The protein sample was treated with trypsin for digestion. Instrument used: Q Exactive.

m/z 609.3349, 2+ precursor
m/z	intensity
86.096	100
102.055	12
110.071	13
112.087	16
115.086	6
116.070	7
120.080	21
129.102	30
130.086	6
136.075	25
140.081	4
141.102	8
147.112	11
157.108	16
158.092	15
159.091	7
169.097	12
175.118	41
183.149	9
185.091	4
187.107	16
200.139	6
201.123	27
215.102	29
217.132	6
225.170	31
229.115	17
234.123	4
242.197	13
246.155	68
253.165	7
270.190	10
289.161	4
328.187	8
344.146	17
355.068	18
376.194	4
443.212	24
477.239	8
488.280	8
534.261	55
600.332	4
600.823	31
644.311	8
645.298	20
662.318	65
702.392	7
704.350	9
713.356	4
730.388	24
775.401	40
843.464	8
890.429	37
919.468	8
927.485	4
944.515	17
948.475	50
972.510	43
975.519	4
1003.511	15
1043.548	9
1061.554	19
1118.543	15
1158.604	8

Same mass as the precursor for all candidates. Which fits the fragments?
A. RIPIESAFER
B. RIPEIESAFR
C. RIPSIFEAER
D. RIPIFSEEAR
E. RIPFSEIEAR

Answer: E

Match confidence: 0.99
Interpreted peaks: {"86.096": "imm L/I", "102.055": "imm E", "112.087": "imm R-NH3", "120.080": "imm F", "157.108": "y1-H2O+", "158.092": "y1-NH3+", "175.118": "y1+", "242.197": "a2+", "246.155": "y2+", "253.165": "b2-NH3+", "270.190": "b2+", "443.212": "internal EIEA", "488.280": "y4+", "600.332": "parent-H2O++", "600.823": "parent-NH3++", "702.392": "a6+", "704.350": "y6+", "713.356": "b6-NH3+", "730.388": "b6+", "843.464": "b7+", "944.515": "a8+", "948.475": "y8+", "972.510": "b8+", "1043.548": "b9+", "1061.554": "y9+"}